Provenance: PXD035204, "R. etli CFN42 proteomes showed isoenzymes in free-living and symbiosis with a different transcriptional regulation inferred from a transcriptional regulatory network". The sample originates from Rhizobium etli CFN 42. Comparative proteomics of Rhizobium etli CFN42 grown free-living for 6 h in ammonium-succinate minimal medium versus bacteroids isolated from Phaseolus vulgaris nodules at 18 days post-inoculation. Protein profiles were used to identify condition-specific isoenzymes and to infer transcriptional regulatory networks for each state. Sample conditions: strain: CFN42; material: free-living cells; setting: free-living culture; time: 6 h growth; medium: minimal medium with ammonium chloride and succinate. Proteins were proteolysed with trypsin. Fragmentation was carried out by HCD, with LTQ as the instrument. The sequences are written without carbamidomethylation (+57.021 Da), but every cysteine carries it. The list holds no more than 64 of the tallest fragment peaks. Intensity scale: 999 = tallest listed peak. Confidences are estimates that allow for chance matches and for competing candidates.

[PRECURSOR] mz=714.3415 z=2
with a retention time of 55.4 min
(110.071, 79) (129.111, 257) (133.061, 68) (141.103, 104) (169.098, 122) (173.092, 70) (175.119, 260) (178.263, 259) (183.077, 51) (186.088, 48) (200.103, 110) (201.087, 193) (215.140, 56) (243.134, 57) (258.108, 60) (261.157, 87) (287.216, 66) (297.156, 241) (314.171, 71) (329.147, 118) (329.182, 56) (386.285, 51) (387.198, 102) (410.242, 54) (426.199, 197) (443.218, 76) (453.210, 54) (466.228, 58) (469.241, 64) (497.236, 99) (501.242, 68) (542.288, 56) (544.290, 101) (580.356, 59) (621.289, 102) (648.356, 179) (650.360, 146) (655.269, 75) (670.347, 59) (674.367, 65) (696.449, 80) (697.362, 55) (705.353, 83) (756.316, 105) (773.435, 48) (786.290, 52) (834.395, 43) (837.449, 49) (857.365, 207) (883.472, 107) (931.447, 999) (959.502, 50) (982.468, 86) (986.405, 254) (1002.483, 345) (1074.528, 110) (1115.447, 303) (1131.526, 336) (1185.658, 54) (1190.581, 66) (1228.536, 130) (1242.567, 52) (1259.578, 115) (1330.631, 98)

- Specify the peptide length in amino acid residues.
  Number of residues: 12.

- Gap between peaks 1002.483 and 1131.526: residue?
  Gap of 129.043 observed, consistent with residue mass 129.043 for glutamate (E).

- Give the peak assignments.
    175.12 y1+
  443.22 y3+
  542.29 y4+
  705.35 y5+
  834.40 y6+
  931.45 y7+
  466.23 y7++
  1002.48 y8+
  1131.53 y9+
  1259.58 y10+
  1330.63 y11+
  169.10 b2+
  297.16 b3+
  426.20 b4+
  497.24 b5+
  1242.57 y10-NH3+
  621.29 y10-H2O++
  141.10 a2+
  469.24 a5+
  173.09 EA-CO internal
  183.08 EA-H2O internal
  200.10 AQ internal
  201.09 EA internal
  258.11 QE internal
  329.15 AQE internal
  110.07 imm H

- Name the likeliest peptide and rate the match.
  - PAQEAPEYVHMR (99%)

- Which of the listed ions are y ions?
  y1, y3, y4, y5, y6, y7, y8, y9, y10 and y11.

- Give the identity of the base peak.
  Peak at m/z 931.447, assigned y7+: the last 7 residues (PEYVHMR), charge 1+.